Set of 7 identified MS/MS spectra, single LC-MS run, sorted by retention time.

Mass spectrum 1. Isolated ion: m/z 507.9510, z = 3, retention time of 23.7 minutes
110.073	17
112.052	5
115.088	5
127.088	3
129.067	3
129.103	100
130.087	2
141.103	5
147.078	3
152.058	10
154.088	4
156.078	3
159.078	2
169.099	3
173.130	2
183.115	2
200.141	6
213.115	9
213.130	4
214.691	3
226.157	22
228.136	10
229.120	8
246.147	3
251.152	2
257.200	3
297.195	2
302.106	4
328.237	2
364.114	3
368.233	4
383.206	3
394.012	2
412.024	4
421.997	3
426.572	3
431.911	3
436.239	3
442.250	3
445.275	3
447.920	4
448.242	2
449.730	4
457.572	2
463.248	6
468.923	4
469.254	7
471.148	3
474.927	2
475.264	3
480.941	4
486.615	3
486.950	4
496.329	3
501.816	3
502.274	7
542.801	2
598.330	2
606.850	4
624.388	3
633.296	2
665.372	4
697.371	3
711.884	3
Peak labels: Imm-H at 110.073 | y_2-18 at 228.136 | y_2-17 at 229.120 | y_2 at 246.147 | y_6-17^2+ at 368.233 | y_3 at 383.206 | y_7^2+ at 445.275 | b_7^2+ at 449.730 | precursor-64^3+ at 486.615 | precursor-64^3+ iso1 at 486.950 | y_8^2+ at 501.816 | precursor-17^3+ at 502.274 | y_5 at 624.388 | b_5 at 633.296 | y_11-64^2+ at 665.372 | y_11^2+ at 697.371
Suggested sequence: KM(ox)DELHKKLHQV, 0.99
Theoretical neutral mass: 1520.8133 Da
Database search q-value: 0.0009

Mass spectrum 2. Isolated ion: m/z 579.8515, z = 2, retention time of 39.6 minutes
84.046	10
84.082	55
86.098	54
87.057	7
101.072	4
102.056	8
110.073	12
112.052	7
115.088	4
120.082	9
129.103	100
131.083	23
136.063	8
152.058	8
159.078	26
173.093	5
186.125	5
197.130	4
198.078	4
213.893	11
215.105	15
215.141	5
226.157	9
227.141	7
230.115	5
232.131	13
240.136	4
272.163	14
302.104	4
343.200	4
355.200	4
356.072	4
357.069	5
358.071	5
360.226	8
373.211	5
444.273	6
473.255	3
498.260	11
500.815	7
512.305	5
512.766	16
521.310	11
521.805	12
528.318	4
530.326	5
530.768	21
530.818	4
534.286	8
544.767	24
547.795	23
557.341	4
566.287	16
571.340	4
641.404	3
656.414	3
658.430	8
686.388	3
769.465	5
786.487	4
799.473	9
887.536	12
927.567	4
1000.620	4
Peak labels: Imm-Q-17 at 84.046 | Imm-K-17 at 84.082 | Imm-L/I at 86.098 | Imm-N at 87.057 | Imm-Q at 101.072 | a_2 at 131.083 | b_2 at 159.078 | y_2-17 at 215.105 | y_2 at 232.131 | b_3 at 272.163 | y_3-17 at 343.200 | b_4-18 at 355.200 | y_3 at 360.226 | b_4 at 373.211 | y_8^2+ at 444.273 | y_9^2+ at 500.815 | b_10-18^2+ at 512.305 | b_10^2+ at 521.310 | b_10^2+ iso1 at 521.805 | precursor-17^2+ at 571.340 | y_6-17 at 641.404 | y_6 at 658.430 | b_7 at 686.388 | y_7-17 at 769.465 | y_7 at 786.487 | b_8 at 799.473 | y_8 at 887.536 | b_9 at 927.567 | y_9 at 1000.620
Suggested sequence: SALTQKGLKNV, 0.99
Theoretical neutral mass: 1157.6768 Da
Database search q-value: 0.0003

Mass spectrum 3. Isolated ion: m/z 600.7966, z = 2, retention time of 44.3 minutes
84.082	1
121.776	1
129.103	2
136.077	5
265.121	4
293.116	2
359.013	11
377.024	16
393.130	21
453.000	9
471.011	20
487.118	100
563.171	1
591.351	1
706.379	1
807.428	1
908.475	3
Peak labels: Imm-Y at 136.077 | a_2 at 265.121 | b_2 at 293.116 | y_5 at 591.351 | y_6 at 706.379 | y_7 at 807.428 | y_8 at 908.475
Suggested sequence: YETTDTTTRL, 0.90
Theoretical neutral mass: 1199.5670 Da
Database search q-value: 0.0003

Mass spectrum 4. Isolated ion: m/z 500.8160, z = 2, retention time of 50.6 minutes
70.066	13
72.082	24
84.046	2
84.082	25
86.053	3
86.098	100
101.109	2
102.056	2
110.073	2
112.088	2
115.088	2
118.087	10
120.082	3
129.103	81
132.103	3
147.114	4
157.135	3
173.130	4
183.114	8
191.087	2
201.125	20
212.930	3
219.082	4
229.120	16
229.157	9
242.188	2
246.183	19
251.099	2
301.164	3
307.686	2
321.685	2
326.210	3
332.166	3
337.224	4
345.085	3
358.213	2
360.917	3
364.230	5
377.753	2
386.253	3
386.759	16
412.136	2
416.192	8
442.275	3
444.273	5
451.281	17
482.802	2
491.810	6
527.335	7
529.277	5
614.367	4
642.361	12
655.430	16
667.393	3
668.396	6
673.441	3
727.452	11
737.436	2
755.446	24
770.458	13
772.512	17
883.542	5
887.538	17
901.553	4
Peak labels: Imm-V at 72.082 | Imm-K-17 at 84.082 | Imm-L/I at 86.098 | Imm-K at 101.109 | Imm-R-17 at 112.088 | y_1 at 118.087 | a_2 at 201.125 | b_2 at 229.120 | y_2-17 at 229.157 | int IK at 242.188 | y_2 at 246.183 | int GSR at 301.164 | b_6^2+ at 321.685 | y_7-18^2+ at 377.753 | y_7^2+ at 386.759 | int DGSR at 416.192 | b_8^2+ at 442.275 | y_8^2+ at 444.273 | precursor-18^2+ at 491.810 | b_5 at 529.277 | a_6 at 614.367 | b_6 at 642.361 | a_7 at 727.452 | b_7-18 at 737.436 | b_7 at 755.446 | y_7 at 772.512 | b_8 at 883.542 | y_8 at 887.538
Suggested sequence: LDGSRLIKV, 0.99
Theoretical neutral mass: 999.6077 Da
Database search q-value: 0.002

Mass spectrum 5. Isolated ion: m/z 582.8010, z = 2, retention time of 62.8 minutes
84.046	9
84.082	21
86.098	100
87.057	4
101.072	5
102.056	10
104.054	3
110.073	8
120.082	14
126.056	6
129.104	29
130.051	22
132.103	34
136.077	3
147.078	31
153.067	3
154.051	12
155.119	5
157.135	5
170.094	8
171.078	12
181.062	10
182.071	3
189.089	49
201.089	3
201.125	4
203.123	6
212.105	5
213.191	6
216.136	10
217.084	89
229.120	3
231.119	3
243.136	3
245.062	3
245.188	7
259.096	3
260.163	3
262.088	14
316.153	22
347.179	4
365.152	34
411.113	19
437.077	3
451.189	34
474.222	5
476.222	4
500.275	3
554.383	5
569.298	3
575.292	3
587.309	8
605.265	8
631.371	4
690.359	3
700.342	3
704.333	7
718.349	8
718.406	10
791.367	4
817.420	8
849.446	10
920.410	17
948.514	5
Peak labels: Imm-E-18 at 84.046 | Imm-K-17 at 84.082 | Imm-L/I at 86.098 | Imm-E at 102.056 | Imm-M at 104.054 | y_1 at 132.103 | a_2 at 189.089 | int EV-28 at 201.125 | int VM-28 at 203.123 | int SK at 216.136 | b_2 at 217.084 | int EV at 229.120 | int VM at 231.119 | int EI at 243.136 | y_2 at 245.188 | int EE at 259.096 | b_3 at 316.153 | int MSK at 347.179 | int SKEE at 474.222 | int MSKE at 476.222 | int KEEI at 500.275 | y_5 at 631.371 | y_6 at 718.406 | b_7 at 791.367 | y_7 at 849.446 | b_8 at 920.410 | y_8 at 948.514
Suggested sequence: SEVMSKEEIL, 0.99
Theoretical neutral mass: 1163.5744 Da
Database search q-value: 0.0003

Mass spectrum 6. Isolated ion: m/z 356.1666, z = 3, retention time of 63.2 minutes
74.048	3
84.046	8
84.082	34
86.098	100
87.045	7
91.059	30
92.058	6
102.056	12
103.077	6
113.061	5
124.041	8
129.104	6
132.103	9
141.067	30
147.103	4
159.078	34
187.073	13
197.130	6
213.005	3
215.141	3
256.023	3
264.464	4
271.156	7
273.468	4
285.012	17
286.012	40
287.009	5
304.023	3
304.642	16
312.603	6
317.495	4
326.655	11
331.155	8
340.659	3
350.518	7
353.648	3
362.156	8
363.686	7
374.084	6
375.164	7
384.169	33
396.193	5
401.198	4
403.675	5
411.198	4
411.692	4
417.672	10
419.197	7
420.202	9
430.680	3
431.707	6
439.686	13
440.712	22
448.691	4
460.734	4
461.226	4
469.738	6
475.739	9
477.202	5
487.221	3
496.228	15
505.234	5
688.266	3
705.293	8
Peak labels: Imm-E-18 at 84.046 | Imm-L/I at 86.098 | Imm-E at 102.056 | y_1 at 132.103 | b_2-18 at 197.130 | b_2 at 215.141 | y_4 at 461.226 | y_6-18 at 705.293
Suggested sequence: TLEDM(ox)NSQL, 0.90
Theoretical neutral mass: 1065.4648 Da
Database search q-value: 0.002

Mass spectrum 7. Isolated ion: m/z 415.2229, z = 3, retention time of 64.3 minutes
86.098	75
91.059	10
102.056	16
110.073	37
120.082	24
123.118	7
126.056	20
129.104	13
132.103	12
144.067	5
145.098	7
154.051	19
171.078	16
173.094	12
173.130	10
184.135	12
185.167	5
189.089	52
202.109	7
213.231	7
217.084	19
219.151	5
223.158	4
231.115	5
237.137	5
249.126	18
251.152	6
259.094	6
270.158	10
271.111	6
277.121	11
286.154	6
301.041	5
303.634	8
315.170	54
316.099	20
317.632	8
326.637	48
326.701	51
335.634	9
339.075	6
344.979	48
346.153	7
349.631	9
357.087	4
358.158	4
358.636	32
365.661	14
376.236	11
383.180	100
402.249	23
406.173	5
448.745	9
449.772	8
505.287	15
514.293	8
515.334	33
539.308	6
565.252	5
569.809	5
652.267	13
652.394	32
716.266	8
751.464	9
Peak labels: Imm-L/I at 86.098 | Imm-E at 102.056 | Imm-H at 110.073 | Imm-F at 120.082 | y_1 at 132.103 | a_2 at 189.089 | b_2 at 217.084 | y_5^2+ at 326.701 | y_6^2+ at 376.236 | y_3 at 402.249 | y_7^2+ at 449.772 | y_8-18^2+ at 505.287 | y_8^2+ at 514.293 | y_4 at 515.334 | y_9-18^2+ at 569.809 | y_5 at 652.394 | y_6 at 751.464
Suggested sequence: SEEFVHINRL, 0.99
Theoretical neutral mass: 1242.6357 Da
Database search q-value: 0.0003

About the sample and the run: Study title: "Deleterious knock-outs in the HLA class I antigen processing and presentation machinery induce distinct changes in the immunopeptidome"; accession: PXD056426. Taxonomy: Homo sapiens. The sample: strain: HAP1; material: cultured cells; extract: HLA class I immunopeptides (W6/32 immunoprecipitation). The peptides went into the measurement without being digested by a protease. These are HCD spectra acquired on Q Exactive HF.